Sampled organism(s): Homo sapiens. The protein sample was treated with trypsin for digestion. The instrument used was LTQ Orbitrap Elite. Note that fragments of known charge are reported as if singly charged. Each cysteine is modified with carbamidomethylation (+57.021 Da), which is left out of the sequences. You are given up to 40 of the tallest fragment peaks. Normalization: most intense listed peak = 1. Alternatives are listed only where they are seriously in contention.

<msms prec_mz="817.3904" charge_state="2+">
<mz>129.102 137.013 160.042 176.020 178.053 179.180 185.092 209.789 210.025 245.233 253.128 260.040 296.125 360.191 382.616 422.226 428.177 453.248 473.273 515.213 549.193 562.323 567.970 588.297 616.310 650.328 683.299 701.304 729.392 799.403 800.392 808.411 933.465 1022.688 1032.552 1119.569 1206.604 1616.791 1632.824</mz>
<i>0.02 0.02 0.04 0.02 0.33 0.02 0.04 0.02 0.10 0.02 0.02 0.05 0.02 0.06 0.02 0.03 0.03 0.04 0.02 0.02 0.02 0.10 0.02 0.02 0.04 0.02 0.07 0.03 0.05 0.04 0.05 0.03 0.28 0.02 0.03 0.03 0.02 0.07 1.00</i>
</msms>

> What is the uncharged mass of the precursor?
1632.766 Da [(m/z − 1.00728) × 2].

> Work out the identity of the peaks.
422.226,y4
650.328,y6
933.465,y8
1032.552,y9
1119.569,y10
1206.604,y11
185.092,b2
428.177,b4
515.213,b5
701.304,b7
129.102,y1-H2O
296.125,b3-H2O
683.299,b7-H2O

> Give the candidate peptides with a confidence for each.
PSENSSVPWDISTSK
Reliability: 99%

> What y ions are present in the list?
y4, y6, y8, y9, y10 and y11.

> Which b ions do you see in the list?
b2, b4, b5 and b7.